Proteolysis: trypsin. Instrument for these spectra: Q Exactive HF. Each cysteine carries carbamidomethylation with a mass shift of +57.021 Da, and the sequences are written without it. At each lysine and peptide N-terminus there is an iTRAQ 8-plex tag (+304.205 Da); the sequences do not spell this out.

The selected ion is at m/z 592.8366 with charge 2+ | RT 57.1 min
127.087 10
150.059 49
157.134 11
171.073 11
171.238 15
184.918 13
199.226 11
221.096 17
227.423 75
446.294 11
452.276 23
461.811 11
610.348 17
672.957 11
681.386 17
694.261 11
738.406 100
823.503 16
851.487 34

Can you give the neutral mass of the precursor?
By the relation M = (m/z − 1.00728) × 2, M is 1183.659 Da.

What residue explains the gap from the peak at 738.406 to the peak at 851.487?
The residue matching the gap of 113.081 is leucine or isoleucine (L/I), residue mass 113.084.

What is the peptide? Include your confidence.
FTGAGILAM (99%)

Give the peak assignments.
* 150.06 = y1
* 221.10 = y2
* 452.28 = b1
* 610.35 = b3
* 681.39 = b4
* 738.41 = b5
* 851.49 = b6

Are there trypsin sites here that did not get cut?
Zero.

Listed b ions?
b1, b3, b4, b5 and b6.

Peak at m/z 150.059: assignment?
The ion at m/z 150.059 is y1, corresponding to the last residue (M), charge 1+.